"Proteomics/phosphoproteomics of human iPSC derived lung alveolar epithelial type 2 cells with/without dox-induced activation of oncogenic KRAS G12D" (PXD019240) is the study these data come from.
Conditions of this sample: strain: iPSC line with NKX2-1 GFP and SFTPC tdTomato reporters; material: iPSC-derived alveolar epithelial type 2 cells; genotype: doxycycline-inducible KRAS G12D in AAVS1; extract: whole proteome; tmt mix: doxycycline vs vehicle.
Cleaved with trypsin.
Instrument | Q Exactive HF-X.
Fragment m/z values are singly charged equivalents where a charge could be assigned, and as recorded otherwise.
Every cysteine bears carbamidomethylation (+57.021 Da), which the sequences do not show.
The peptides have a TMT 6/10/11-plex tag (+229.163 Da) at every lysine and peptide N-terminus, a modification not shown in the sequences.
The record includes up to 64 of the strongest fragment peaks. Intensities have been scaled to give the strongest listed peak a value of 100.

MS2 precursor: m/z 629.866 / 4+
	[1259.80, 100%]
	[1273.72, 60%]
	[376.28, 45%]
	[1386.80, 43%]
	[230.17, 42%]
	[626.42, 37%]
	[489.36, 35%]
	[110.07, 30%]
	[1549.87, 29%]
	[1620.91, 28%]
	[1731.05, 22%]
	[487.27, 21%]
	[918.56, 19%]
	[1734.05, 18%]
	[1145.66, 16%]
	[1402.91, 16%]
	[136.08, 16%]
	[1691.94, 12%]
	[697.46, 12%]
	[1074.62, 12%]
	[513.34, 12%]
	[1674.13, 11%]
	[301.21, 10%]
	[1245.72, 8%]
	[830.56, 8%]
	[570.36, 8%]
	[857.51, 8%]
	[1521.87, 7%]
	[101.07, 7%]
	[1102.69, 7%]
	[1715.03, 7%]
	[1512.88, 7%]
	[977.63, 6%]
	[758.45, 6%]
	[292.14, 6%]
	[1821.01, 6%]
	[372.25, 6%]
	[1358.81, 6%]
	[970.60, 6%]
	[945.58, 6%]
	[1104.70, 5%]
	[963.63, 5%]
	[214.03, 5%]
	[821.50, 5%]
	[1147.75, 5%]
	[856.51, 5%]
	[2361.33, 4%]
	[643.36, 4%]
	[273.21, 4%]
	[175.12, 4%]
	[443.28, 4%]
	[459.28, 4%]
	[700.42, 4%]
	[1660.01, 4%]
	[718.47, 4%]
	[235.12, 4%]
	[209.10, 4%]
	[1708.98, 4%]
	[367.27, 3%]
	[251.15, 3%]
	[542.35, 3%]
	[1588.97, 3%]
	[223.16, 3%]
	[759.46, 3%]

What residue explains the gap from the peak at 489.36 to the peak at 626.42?
The difference is 137.06, which corresponds to histidine (H), residue mass 137.06.

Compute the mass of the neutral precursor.
2515.435 Da, calculated as (m/z − 1.00728) × 4.

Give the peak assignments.
ion	m/z
y1	376.28
y2	489.36
y3	626.42
y4	697.46
b2	487.27
b4	945.58
b5	1074.62
b6	1145.66
b7	1273.72
b8	1386.80
b9	1549.87
b10	1620.91
b11	1691.94
a2	459.28
a7	1245.72
a8	1358.81
a9	1521.87
int AH	209.10
int HL-CO	223.16
int HL	251.15
imm. Q	101.07
imm. H	110.07
imm. Y	136.08
intact tag	230.17

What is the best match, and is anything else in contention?
1. QETKEAQLYAAQAHLK [0.99]

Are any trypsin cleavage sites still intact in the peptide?
1 altogether: after K4.

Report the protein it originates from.
Nuclear autoantigenic sperm protein (NASP, P49321), residues 532 to 547.

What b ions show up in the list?
b2, b4, b5, b6, b7, b8, b9, b10 and b11.